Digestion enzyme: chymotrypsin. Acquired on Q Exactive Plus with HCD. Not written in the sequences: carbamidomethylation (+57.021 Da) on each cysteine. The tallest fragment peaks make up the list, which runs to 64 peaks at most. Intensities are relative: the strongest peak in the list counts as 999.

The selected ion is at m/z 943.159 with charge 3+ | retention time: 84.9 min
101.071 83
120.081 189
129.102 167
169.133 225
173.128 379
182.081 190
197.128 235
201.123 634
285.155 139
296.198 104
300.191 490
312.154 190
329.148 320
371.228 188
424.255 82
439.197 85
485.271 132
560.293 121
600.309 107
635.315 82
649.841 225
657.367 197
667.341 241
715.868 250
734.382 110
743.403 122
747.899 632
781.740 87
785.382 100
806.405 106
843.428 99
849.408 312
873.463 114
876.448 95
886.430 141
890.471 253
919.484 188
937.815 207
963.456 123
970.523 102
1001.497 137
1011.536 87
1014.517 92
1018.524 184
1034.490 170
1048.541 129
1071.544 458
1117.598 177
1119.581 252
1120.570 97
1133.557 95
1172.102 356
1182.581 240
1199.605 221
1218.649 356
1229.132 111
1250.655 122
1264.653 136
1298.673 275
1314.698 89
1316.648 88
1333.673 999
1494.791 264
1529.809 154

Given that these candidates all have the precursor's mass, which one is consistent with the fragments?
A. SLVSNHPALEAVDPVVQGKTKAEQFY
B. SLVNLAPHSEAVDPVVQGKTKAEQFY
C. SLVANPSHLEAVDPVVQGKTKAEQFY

C (SLVANPSHLEAVDPVVQGKTKAEQFY). Compare the matched b and y ions: 27 for A, 25 for B and 29 for C.

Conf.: confident, 99%
Annotation: y1 at 182.081, y2 at 329.148, y6 at 785.382, y7 at 886.430, y8 at 1014.517, y9 at 1071.544, y10 at 1199.605, y10++ at 600.309, y11 at 1298.673, y11++ at 649.841, y13 at 1494.791, y13++ at 747.899, y16++ at 890.471, y18++ at 1011.536, y21++ at 1172.102, y22++ at 1229.132, y23++ at 1264.653, y23+++ at 843.428, y24+++ at 876.448, b2 at 201.123, b3 at 300.191, b4 at 371.228, b5 at 485.271, b10 at 1048.541, b11 at 1119.581, b11++ at 560.293, b12 at 1218.649, b13 at 1333.673, b13++ at 667.341, b14++ at 715.868, b15 at 1529.809, y3-H2O at 439.197, y10-NH3 at 1182.581, b13-NH3 at 1316.648, b25-H2O++ at 1314.698, a2 at 173.128, int PV-CO at 169.133, int PV at 197.128, int VAN at 285.155, int PVV at 296.198, int VDP at 312.154, int PVVQ at 424.255, int PSHLEA at 635.315, imm(Q) at 101.071, imm(F) at 120.081